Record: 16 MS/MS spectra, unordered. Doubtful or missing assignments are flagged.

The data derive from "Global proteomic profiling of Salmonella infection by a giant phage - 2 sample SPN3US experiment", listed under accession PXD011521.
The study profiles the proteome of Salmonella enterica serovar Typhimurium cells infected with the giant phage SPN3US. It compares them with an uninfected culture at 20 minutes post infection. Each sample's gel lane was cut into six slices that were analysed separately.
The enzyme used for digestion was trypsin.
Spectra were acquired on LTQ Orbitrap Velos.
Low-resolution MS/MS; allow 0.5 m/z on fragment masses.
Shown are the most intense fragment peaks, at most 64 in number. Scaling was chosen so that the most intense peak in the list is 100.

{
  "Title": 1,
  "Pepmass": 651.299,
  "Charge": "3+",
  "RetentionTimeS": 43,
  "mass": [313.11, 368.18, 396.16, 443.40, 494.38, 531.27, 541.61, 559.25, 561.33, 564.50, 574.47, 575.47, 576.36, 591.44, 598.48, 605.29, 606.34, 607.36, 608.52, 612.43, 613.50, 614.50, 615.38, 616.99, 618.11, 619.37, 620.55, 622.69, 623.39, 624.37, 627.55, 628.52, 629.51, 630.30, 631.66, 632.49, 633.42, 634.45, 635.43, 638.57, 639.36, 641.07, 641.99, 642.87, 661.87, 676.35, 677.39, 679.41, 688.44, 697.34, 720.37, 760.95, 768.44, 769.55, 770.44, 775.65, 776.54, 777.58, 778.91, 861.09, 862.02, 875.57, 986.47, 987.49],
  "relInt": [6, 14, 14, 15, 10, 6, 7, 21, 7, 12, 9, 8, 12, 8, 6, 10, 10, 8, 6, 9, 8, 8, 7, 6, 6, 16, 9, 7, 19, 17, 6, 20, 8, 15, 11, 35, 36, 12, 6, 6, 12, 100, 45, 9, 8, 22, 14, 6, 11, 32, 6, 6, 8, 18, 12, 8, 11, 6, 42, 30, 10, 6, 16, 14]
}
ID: (-17.03)-QGNIYAGDTQNSTSNAVTK 90%
Modified residues: cyclisation to pyroglutamate on the N-terminus
Peak assignments:
396.16	b4
443.40	b9-H2O^2
531.27	a5
559.25	b5
616.99	b12^2
619.37	y6
620.55	y6+i
630.30	b6
633.42	y12^2
661.87	y13^2
697.34	y14^2
720.37	y7
778.91	y15^2

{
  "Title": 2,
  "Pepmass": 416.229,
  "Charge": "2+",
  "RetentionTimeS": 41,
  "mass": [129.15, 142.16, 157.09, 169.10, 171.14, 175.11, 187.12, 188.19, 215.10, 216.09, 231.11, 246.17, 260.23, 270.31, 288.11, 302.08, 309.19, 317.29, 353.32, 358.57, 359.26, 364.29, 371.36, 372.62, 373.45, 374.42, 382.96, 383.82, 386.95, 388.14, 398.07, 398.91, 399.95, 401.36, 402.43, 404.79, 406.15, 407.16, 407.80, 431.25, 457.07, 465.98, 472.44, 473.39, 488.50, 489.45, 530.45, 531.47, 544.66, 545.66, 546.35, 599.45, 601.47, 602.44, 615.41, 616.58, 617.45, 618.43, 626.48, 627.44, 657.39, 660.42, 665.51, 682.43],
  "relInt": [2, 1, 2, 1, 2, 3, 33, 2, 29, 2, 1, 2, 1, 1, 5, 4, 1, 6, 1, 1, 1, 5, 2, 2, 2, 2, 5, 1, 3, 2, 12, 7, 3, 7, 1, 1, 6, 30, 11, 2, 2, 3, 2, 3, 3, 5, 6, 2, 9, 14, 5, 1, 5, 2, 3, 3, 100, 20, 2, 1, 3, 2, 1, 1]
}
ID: DVSEIIR 90%
Modified residues: none
Peak assignments:
175.11	y1
187.12	a2
215.10	b2
288.11	y2
302.08	b3
401.36	y3
402.43	y3+i
407.16	p-H2O^2
431.25	b4
530.45	y4
531.47	y4+i
617.45	y5
618.43	y5+i
657.39	b6

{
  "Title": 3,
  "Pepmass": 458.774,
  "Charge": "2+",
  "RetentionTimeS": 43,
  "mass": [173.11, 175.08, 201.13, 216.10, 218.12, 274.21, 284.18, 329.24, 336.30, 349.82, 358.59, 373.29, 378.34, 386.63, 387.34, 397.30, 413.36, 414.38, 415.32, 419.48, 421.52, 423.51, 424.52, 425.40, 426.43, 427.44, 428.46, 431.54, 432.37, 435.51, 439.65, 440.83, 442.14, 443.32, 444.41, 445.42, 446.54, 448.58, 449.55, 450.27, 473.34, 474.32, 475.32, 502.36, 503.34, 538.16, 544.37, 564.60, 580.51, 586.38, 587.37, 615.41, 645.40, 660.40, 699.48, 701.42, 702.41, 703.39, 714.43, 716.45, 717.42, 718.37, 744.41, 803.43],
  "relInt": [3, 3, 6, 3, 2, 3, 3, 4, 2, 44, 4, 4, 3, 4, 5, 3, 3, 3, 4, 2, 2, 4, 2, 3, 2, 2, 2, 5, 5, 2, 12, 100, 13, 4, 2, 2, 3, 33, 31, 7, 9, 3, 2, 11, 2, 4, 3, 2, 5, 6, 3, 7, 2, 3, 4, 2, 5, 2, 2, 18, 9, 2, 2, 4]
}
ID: LSTLEVVR 98%
Modified residues: none
Peak assignments:
173.11	a2
175.08	y1
201.13	b2
284.18	b3-H2O
349.82	y6-H2O^2
373.29	y3
397.30	b4-H2O
415.32	b4
502.36	y4
503.34	y4+i
544.37	b5
716.45	y6
717.42	y6+i
803.43	y7

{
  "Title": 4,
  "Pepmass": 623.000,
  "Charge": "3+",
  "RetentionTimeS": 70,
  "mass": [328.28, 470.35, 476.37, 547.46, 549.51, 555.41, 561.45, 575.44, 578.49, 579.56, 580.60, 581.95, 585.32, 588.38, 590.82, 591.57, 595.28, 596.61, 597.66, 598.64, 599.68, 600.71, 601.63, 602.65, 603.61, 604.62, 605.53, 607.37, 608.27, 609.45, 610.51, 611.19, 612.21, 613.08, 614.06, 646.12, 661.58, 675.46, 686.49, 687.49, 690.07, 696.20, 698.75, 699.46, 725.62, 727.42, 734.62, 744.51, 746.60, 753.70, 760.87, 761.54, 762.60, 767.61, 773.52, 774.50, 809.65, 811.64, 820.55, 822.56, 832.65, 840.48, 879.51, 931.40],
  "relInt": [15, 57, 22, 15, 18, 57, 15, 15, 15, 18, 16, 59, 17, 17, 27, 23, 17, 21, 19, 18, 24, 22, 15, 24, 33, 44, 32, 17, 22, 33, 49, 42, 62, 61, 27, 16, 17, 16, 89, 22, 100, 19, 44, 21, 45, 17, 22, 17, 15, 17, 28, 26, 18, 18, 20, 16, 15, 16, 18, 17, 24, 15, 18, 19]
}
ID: no peptide assigned

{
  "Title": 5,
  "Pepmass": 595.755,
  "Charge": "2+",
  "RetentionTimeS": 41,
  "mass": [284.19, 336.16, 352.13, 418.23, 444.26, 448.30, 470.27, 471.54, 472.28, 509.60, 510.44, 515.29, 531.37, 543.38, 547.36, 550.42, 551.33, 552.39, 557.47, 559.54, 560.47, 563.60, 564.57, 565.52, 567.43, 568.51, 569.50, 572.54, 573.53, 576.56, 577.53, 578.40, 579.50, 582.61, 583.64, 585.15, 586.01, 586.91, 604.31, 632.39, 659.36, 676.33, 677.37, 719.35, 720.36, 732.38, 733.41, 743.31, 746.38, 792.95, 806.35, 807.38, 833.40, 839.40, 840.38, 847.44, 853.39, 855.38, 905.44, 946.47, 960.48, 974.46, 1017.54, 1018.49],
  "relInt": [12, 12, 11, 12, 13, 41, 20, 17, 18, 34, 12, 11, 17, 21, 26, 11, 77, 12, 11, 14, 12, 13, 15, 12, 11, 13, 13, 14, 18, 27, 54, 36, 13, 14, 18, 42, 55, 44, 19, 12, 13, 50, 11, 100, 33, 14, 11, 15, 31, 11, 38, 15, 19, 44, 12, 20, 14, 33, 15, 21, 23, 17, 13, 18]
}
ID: none found

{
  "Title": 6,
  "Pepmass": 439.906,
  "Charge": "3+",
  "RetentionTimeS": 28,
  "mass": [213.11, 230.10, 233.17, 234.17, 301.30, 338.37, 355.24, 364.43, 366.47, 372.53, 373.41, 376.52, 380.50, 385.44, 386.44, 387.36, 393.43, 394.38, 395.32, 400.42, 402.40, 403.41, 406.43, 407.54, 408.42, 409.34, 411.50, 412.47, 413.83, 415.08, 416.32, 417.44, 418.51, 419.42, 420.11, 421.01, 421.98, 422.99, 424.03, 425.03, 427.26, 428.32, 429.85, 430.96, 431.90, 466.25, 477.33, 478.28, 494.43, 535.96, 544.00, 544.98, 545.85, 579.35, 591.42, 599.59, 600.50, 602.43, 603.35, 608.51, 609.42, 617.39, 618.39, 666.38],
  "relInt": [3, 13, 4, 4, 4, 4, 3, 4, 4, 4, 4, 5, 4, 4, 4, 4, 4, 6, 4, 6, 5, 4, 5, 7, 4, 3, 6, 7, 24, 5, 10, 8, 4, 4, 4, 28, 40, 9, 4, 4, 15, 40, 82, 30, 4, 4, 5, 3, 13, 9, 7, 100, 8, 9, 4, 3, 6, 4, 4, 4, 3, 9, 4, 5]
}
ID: TQTVQSAADIRK 70%; or anything else 30%
Peak assignments:
230.10	b2
416.32	y3
494.43	y9^2
535.96	y10-H2O^2
544.98	y10^2
602.43	y5

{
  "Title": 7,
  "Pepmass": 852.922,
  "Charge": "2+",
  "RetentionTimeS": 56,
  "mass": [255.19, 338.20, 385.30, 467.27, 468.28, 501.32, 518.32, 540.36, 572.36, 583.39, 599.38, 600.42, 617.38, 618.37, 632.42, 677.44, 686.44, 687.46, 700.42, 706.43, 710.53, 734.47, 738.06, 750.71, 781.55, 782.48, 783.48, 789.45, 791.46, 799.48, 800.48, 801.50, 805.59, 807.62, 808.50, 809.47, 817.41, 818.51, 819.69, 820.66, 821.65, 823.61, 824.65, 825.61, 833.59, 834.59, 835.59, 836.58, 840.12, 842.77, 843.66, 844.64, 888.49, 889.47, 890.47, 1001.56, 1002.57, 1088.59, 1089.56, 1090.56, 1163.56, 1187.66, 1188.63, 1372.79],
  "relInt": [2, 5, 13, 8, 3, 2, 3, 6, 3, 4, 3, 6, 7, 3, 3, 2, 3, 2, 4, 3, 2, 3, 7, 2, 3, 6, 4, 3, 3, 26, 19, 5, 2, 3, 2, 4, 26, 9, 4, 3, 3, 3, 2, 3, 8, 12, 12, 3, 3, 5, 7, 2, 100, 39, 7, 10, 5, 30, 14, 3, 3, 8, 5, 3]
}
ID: none found

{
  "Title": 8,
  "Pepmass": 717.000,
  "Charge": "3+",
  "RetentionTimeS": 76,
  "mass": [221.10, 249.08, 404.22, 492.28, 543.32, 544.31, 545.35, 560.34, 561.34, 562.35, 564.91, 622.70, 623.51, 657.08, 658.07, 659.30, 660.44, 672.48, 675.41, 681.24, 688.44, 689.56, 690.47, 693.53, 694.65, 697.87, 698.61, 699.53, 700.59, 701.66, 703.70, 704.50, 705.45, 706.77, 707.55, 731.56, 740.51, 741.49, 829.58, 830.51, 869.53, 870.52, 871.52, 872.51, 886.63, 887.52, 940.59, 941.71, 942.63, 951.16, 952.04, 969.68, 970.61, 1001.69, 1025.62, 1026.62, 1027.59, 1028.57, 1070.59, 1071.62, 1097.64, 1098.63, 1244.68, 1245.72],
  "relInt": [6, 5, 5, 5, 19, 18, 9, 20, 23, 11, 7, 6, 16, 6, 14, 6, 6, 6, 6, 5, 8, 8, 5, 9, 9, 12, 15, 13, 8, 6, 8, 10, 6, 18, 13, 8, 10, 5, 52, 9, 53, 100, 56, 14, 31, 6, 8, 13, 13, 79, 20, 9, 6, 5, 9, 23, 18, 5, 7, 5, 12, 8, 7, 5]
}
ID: unassigned

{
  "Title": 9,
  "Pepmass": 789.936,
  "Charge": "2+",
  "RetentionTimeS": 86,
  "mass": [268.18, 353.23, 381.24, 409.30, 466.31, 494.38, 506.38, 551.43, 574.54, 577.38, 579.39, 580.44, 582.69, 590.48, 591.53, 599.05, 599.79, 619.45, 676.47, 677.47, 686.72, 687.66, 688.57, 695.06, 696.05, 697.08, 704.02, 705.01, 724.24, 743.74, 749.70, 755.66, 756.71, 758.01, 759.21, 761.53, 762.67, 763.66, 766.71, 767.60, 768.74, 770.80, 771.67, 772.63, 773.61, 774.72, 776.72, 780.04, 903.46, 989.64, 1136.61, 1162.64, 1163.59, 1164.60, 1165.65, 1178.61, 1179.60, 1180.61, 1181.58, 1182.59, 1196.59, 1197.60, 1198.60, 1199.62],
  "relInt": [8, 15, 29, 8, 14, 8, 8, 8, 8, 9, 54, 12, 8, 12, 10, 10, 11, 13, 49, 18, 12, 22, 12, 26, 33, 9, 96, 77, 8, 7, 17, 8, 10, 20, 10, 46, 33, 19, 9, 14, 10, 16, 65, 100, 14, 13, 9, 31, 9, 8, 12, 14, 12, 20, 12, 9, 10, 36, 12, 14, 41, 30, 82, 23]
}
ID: no confident match

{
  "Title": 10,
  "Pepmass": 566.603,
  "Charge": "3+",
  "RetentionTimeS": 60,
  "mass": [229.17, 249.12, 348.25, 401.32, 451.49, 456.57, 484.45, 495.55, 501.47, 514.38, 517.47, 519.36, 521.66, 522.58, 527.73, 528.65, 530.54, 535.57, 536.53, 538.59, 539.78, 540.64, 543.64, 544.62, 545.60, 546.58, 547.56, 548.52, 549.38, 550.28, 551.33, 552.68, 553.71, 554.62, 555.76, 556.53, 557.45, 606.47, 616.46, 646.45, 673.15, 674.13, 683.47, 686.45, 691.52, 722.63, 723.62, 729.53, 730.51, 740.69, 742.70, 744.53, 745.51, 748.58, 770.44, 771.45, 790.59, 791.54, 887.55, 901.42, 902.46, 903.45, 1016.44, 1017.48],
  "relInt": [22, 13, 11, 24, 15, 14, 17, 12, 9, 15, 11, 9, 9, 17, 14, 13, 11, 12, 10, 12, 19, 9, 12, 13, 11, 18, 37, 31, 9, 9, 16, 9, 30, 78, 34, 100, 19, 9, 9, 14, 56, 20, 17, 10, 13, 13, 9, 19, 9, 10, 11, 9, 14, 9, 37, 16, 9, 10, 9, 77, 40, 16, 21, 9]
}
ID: no confident match

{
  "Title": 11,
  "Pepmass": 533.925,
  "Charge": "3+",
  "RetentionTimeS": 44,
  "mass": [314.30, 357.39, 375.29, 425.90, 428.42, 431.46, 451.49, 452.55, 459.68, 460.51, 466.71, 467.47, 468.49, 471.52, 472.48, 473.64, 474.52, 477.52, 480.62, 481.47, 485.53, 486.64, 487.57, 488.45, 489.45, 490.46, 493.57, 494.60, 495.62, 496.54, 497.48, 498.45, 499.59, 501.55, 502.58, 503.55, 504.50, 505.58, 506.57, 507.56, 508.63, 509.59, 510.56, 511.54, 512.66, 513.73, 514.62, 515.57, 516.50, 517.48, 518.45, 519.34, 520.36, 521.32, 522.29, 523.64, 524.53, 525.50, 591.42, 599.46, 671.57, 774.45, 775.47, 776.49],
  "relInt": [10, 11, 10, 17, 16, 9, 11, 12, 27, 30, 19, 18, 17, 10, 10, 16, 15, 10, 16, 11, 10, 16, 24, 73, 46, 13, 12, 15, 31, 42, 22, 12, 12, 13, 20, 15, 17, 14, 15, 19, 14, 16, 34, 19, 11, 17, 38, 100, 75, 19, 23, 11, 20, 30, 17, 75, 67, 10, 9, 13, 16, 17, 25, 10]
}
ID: no reliable match

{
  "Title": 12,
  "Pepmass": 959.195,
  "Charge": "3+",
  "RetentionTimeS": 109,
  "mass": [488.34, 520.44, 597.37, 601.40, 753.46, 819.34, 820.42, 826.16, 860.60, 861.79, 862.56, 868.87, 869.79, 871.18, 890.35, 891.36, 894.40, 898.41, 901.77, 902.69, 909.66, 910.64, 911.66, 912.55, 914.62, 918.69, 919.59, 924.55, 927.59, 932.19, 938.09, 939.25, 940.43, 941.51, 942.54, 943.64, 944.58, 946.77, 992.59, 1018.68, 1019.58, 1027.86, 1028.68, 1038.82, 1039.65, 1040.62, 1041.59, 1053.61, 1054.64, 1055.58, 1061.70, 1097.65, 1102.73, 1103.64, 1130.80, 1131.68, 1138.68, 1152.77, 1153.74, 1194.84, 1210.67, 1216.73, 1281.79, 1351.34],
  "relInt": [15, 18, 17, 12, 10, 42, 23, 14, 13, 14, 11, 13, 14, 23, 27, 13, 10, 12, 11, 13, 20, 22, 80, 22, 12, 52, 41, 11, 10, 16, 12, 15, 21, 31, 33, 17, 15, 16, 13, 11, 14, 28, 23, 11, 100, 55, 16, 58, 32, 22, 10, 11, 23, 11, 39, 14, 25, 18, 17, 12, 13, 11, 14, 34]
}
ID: RVVSIKPFTINFAWC(+57.02)LALGLEERR 40%; or anything else 60%
Peak assignments:
909.66	b8-H2O
910.64	b15^2 or b8-NH3
924.55	y15^2
927.59	b8
1039.65	y17-H2O^2 or y9-NH3
1216.73	y10
1351.34	b23^2

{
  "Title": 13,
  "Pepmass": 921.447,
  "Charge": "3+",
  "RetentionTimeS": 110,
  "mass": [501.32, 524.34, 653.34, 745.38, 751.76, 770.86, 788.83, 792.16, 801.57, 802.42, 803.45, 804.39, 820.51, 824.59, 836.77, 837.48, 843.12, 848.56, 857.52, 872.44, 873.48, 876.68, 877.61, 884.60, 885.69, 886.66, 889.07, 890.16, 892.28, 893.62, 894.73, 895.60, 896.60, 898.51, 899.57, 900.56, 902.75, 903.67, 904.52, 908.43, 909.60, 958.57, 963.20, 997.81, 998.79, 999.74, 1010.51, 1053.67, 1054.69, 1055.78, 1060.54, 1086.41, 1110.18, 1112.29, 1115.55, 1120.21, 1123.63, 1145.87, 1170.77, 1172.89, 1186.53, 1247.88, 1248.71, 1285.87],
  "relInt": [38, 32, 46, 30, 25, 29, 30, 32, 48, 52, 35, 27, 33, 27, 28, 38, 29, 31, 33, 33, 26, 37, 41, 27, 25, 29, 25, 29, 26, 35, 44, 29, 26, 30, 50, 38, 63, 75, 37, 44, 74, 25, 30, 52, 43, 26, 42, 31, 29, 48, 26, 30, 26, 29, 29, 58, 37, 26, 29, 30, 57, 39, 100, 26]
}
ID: unassigned

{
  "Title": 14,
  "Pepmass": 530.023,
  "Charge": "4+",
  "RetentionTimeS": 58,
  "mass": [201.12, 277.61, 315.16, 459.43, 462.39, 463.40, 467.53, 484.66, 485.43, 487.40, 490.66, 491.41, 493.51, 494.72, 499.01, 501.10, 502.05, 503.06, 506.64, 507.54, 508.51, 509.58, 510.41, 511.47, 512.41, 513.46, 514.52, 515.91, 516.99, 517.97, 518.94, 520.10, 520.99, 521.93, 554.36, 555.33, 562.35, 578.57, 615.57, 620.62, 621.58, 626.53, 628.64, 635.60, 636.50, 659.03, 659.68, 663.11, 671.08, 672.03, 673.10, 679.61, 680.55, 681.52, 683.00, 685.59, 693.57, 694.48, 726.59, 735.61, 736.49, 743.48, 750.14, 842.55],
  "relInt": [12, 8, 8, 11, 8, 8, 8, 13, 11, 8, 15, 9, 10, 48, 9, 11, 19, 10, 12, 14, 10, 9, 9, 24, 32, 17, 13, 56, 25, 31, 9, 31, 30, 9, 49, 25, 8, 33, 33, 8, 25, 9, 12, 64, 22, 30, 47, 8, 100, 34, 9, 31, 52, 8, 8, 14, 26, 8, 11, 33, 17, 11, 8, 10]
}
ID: no reliable match

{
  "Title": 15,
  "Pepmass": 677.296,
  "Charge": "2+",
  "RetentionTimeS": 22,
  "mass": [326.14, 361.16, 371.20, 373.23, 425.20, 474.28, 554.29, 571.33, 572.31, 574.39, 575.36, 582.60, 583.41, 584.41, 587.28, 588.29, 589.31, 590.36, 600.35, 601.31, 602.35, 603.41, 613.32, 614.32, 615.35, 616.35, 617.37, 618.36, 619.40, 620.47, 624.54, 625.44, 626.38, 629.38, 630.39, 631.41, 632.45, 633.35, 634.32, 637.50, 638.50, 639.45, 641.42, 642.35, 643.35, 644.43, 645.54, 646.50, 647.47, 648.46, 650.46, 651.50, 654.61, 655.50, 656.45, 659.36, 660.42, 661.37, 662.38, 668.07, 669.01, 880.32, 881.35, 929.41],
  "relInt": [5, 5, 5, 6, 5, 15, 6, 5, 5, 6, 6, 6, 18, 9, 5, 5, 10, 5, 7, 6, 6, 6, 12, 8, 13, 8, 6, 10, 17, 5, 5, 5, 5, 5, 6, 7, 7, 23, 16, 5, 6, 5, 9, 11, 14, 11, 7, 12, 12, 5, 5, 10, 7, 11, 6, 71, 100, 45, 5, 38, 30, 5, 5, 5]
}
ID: unidentified

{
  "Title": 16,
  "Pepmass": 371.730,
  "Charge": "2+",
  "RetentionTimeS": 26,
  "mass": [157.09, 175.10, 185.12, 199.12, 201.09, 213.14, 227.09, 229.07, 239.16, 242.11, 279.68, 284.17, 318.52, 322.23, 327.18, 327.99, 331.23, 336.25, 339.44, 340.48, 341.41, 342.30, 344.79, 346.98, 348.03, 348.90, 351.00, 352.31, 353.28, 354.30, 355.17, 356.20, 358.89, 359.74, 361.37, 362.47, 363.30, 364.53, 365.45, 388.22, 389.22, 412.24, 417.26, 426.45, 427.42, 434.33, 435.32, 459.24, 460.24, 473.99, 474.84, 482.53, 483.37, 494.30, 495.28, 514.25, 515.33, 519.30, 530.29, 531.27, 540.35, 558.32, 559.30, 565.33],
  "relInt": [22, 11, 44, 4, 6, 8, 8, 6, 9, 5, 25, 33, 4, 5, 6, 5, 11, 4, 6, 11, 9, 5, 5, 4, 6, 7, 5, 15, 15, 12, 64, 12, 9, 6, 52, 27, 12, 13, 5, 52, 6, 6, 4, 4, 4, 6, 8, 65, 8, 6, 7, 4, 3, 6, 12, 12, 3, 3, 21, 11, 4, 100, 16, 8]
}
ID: ALVAGGVR 90%
Modified residues: none
Peak assignments:
157.09	a2 or y1-H2O
175.10	y1
185.12	b2
279.68	y6^2
284.17	b3
331.23	y3
355.17	b4
356.20	b4+i
388.22	y4
389.22	y4+i
412.24	b5
459.24	y5
460.24	y5+i
558.32	y6
559.30	y6+i